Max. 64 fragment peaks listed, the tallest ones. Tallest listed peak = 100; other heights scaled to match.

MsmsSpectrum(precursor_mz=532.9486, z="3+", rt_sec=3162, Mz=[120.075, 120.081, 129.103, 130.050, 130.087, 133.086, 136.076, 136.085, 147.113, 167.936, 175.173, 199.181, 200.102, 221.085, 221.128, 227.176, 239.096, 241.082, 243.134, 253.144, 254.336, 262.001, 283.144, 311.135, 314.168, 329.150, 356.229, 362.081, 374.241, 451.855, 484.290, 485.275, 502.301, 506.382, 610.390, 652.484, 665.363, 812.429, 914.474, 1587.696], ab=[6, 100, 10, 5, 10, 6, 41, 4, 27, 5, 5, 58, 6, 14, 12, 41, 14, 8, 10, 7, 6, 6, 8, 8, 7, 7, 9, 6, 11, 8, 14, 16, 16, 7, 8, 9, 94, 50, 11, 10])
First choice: ILEAQETFYQQVK
Reliability: 0.99
Other possibilities: none close
Monoisotopic mass: 1595.8195 Da; Matched intensity: 73%; Protein's organism: Homo sapiens; Order not fixed by the main ion series: E3-T7, Q11-V12
Peak assignments: 120.081 is immonium F, 129.103 is y1-18, 130.087 is y1-17, 136.076 is immonium Y, 147.113 is y1, 199.181 is a2, 200.102 is int AQ, 227.176 is b2, 243.134 is int LE, 356.229 is y3-18, 374.241 is y3, 484.290 is y4-18, 485.275 is y4-17, 502.301 is y4, 665.363 is y5, 812.429 is y6

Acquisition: The sample was obtained from Homo sapiens. The enzyme used for digestion was trypsin. The data were collected using HCD fragmentation.